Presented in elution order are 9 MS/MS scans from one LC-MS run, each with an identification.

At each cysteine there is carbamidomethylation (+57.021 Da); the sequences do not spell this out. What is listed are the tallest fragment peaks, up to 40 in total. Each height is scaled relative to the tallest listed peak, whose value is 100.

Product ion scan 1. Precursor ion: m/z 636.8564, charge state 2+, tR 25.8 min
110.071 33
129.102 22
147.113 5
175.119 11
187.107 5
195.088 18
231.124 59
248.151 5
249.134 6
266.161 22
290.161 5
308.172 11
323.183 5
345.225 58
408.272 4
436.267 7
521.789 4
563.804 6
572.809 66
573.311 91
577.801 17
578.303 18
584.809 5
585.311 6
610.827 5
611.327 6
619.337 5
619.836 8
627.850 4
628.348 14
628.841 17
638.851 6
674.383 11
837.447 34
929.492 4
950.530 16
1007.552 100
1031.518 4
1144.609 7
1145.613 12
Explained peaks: y_1 175.119, y_3 345.225, y_6 674.383, y_7 837.447, y_8 950.530, y_9 1007.552, y_10 1144.609, y_10++ 572.809, b_2 266.161, b_3 323.183, b_4 436.267, y_10-H2O++ 563.804, b_2-H2O 248.151, b_2-NH3 249.134, a_4 408.272, prec-H2O++ 627.850, prec-NH3++ 628.348, int. HG 195.088, int. HGI 308.172, imm H 110.071, y_10++ isotope 573.311
Match: KHGIYTLDGIR
Reliability: 99%
Monoisotopic mass: 1271.6986 Da
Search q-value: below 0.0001

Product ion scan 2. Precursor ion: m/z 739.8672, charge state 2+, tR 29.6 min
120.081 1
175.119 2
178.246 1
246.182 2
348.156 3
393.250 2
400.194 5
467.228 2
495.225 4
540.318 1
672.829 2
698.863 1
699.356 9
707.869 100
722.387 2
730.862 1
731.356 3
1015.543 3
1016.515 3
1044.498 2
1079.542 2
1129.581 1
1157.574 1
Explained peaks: y_1 175.119, y_6 722.387, y_9 1079.542, b_4 400.194, b_10 1044.498, b_11 1157.574, y_9-CH4SO 1015.543, a_11 1129.581, prec-CH4SO++ 707.869, prec-H2O++ 730.862, prec-NH3++ 731.356
Match: RAGDEEVSSILM[+15.9949]R
Reliability: 90%
Monoisotopic mass: 1477.7195 Da
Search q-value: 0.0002

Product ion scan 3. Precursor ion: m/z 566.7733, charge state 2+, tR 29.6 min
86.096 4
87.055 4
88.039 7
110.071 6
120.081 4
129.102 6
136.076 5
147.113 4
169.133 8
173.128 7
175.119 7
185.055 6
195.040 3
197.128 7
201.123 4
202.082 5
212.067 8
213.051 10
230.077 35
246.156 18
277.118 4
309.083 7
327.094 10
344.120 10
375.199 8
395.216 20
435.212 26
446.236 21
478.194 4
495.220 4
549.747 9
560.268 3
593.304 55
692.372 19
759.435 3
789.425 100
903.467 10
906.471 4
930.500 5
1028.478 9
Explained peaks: y_1 175.119, y_2 246.156, y_3 375.199, y_4 446.236, y_5 593.304, y_6 692.372, y_7 789.425, y_7++ 395.216, y_8 903.467, b_2 230.077, b_3 344.120, b_2-H2O 212.067, b_2-NH3 213.051, b_3-NH3 327.094, a_1 88.039, a_2 202.082, int. PV-CO 169.133, int. PV 197.128, imm N 87.055, imm F 120.081
Match: DNNPVFAEAR
Reliability: 99%
Monoisotopic mass: 1131.5309 Da
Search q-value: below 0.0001

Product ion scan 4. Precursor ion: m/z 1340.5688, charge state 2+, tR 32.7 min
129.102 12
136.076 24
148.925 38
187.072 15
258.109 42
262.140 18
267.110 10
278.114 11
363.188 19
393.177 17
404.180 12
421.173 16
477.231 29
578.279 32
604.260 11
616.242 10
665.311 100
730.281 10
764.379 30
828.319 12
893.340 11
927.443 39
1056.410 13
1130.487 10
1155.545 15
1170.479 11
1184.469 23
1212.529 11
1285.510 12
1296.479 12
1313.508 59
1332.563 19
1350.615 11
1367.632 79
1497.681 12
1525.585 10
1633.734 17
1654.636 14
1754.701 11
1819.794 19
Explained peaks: y_2 262.140, y_3 363.188, y_4 477.231, y_5 578.279, y_6 665.311, y_7 764.379, y_8 927.443, y_10 1155.545, y_12 1367.632, y_14 1633.734, y_16 1819.794, y_19++ 1130.487, b_2 187.072, b_3 258.109, b_4 421.173, b_10 1184.469, b_11 1313.508, b_13 1525.585, b_14 1654.636, y_1-H2O 129.102, y_12-NH3 1350.615, b_11-NH3 1296.479, a_4 393.177, a_11 1285.510, int. EH 267.110, int. YN 278.114, int. STNT 404.180, int. PDEVY 604.260, imm Y 136.076
Match: GEAYYNYGEHEPDEVYVSTNTDK
Reliability: 99%
Monoisotopic mass: 2679.1249 Da
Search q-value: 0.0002

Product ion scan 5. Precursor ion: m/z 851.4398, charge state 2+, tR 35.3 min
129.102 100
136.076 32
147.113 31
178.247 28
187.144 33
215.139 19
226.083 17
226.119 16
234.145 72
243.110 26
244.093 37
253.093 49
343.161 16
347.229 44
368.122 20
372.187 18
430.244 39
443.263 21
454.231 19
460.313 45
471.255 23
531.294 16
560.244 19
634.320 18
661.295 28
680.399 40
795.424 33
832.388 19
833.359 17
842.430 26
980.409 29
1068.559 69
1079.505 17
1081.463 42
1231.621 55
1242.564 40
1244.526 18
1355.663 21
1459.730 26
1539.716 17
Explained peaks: y_1 147.113, y_2 234.145, y_3 347.229, y_4 460.313, y_6 680.399, y_7 795.424, y_10 1068.559, y_11 1231.621, y_13 1459.730, b_3 372.187, b_4 471.255, b_5 634.320, b_8++ 454.231, b_10 1079.505, b_11 1242.564, y_1-H2O 129.102, b_2-NH3 226.119, a_4 443.263, prec-H2O++ 842.430, int. NE-H2O 226.083, int. NE 244.093, int. NEV 343.161, imm Y 136.076
Match: KNEVYSSVDGYLLSK
Reliability: 98%
Monoisotopic mass: 1700.8621 Da
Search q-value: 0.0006

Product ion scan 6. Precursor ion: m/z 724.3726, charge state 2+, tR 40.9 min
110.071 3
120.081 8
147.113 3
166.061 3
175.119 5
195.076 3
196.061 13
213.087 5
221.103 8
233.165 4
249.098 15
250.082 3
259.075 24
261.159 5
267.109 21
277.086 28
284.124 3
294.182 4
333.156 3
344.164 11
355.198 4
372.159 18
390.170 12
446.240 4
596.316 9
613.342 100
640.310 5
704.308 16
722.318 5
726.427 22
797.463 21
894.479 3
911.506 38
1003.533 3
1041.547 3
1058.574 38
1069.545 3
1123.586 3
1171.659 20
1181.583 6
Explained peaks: y_1 175.119, y_5 613.342, y_6 726.427, y_7 797.463, y_8 911.506, y_9 1058.574, y_10 1171.659, b_2 277.086, b_3 390.170, b_6 722.318, y_5-NH3 596.316, y_8-NH3 894.479, y_9-NH3 1041.547, b_2-CH4SO 213.087, b_2-H2O 259.075, b_3-H2O 372.159, b_6-H2O 704.308, int. IF-CO 233.165, int. IF 261.159, int. FNA 333.156, int. IFNA 446.240, imm F 120.081
Match: EM[+15.9949]IFNAIPNNLR
Reliability: 99%
Monoisotopic mass: 1446.7289 Da
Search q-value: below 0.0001

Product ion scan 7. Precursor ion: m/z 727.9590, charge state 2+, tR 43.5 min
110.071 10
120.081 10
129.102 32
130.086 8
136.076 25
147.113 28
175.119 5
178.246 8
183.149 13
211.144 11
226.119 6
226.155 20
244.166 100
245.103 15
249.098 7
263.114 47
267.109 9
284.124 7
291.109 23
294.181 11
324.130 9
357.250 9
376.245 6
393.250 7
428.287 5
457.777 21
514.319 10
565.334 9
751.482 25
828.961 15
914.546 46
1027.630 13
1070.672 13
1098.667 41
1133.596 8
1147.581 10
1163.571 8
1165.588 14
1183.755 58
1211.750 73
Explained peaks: y_1 147.113, y_2 244.166, y_3 357.250, y_4 428.287, b_7 751.482, b_7++ 376.245, b_8 914.546, b_8++ 457.777, b_9 1027.630, b_9++ 514.319, b_10 1098.667, b_11 1211.750, y_1-H2O 129.102, y_1-NH3 130.086, y_2-H2O 226.155, a_10 1070.672, a_11 1183.755, int. IP-CO 183.149, int. IP 211.144, imm Y 136.076
Match: RLIPTGLYIALPK
Reliability: 98%
Monoisotopic mass: 1453.9021 Da
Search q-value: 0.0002

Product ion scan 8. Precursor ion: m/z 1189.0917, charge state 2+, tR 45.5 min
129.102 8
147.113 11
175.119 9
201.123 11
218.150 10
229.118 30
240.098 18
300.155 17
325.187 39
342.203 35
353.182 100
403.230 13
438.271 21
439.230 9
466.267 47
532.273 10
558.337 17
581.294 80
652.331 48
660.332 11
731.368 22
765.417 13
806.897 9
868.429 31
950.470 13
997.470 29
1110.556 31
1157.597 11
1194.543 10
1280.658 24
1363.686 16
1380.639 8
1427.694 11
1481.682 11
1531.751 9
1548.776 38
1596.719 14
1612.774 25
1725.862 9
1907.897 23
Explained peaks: y_1 147.113, y_2 218.150, y_4 403.230, y_5 532.273, y_6 660.332, y_7 731.368, y_8 868.429, y_9 997.470, y_10 1110.556, y_12 1280.658, y_13 1427.694, y_15 1612.774, y_15++ 806.897, y_16 1725.862, b_2 240.098, b_3 353.182, b_4 466.267, b_5 581.294, b_6 652.331, b_7 765.417, y_1-H2O 129.102, y_2-NH3 201.123, y_15-CH4SO 1548.776, b_13-NH3 1363.686, a_3 325.187, a_4 438.271, int. ID 229.118, int. IDA 300.155, int. IID 342.203
Match: [-17.0265]-QQIIDAIGQM[+15.9949]GIIEHAQENAAK
Reliability: 99%
Monoisotopic mass: 2376.1744 Da
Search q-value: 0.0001

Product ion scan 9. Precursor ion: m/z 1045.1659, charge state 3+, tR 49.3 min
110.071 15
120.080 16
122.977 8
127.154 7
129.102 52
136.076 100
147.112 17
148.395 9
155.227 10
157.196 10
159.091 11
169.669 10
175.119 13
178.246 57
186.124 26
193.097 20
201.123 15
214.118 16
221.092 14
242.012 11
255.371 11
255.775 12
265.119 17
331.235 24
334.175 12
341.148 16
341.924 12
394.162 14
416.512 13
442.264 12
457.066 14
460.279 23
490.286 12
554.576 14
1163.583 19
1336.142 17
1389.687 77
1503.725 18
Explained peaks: y_1 147.112, y_3 331.235, y_4 460.279, y_10 1163.583, y_12 1389.687, y_13 1503.725, y_23++ 1336.142, b_3 334.175, y_1-H2O 129.102, y_4-H2O 442.264, int. GY-CO 193.097, int. GY 221.092, int. NPE 341.148, int. YET 394.162, imm F 120.080, imm Y 136.076
Match: IGYETCAYM[+15.9949]GLNLKNPENFDEVVEALK
Reliability: 90%
Monoisotopic mass: 3132.4784 Da
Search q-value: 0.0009

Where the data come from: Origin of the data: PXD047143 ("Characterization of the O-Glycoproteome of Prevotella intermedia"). Sample species: Prevotella intermedia ATCC 25611 = DSM 20706. The sample: strain: ATCC 25611. Digestion: trypsin. Data acquired on Orbitrap Fusion Lumos.